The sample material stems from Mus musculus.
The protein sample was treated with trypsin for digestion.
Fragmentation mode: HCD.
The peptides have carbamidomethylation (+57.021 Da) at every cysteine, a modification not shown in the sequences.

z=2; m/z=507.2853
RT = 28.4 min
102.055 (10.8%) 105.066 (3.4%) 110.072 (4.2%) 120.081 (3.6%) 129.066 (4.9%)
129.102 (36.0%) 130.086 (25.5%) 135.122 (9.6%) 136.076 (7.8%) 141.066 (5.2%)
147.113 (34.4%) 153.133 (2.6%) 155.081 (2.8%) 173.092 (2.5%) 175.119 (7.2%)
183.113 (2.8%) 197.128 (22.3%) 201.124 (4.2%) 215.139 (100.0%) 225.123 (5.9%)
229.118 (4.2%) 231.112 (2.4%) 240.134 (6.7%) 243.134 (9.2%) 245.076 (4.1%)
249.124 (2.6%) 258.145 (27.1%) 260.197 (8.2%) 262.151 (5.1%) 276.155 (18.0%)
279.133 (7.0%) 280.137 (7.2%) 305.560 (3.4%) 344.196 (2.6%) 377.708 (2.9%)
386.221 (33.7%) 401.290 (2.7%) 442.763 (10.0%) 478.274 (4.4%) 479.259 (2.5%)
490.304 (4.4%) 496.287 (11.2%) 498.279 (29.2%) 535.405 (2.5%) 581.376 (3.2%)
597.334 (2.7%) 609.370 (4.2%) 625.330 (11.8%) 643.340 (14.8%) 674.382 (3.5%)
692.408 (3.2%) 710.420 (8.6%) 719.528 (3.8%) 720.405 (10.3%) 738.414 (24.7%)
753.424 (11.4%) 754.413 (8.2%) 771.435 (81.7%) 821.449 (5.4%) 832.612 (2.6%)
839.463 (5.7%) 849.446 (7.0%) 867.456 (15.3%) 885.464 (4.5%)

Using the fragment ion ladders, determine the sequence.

Given a precursor m/z of 507.2853 and a charge of 2+, the neutral mass equals 1012.556 Da.

Take water plus a proton (19.018) as the start and read the y series from the C-terminus:
y1 147.113: +128.095 = K
y2 276.155: +129.042 = a mass that would fit E
y? 674.382: +398.227 = unidentified residues
y? 771.435: +97.053 = P
From the last y ion to the intact peptide (MH+): 242.13 = tentatively E + L/I, or K + N, order unknown

b ions in order from the N-terminus, measured from a proton (1.007):
b2 243.134: +242.127 = tentatively E + L/I, or K + N, order unknown
b4 496.287: +253.153 = tentatively P + R, order unknown
b5 609.370: +113.083 = L/I
b6 738.414: +129.044 = E
b7 867.456: +129.042 = a mass that would fit E
Whole peptide (MH+, less water) minus the last b ion: 128.10 = K

b 496.287 plus y 674.382 differs from the neutral mass plus two protons by 156.10 = R

The steps fix <242.127>PRLE<129.042>K, where a mass stands for residues that they leave open. L stands for leucine or isoleucine, which have the same mass.

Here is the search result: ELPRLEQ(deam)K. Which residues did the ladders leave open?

Gap 242.127 -> EL (242.127)
Gap 129.042 -> Q(deam) (129.043)
Peptide mass: 1012.555 Da (calculated).

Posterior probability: 99%
Peaks accounted for:
| m/z | ion |
|---|---|
| 215.14 | a2 |
| 771.44 | y6 |
| 129.10 | y1-18 |
| 147.11 | y1 |
| 386.22 | y6^2 |
| 498.28 | parent-18^2 |
| 258.15 | y2-18 |
| 130.09 | y1-17 |
| 738.41 | b6 |
| 276.16 | y2 |
| 867.46 | b7 |
| 625.33 | int PRLEQ(deam) |
| 753.42 | y6-18 |
| 496.29 | b4 |
| 102.06 | a1 |
| 720.41 | b6-18 |
| 442.76 | y7^2 |
| 243.13 | b2 |
| 710.42 | a6 |
| 754.41 | y6-17 |
| 849.45 | b7-18 |
| 240.13 | b4-17^2 |
| 225.12 | b2-18 |
| 839.46 | a7 |
| 478.27 | b4-18 |
| 609.37 | b5 |
| 674.38 | y5 |
| 581.38 | a5 |
| 377.71 | y6-17^2 |
| 479.26 | b4-17 |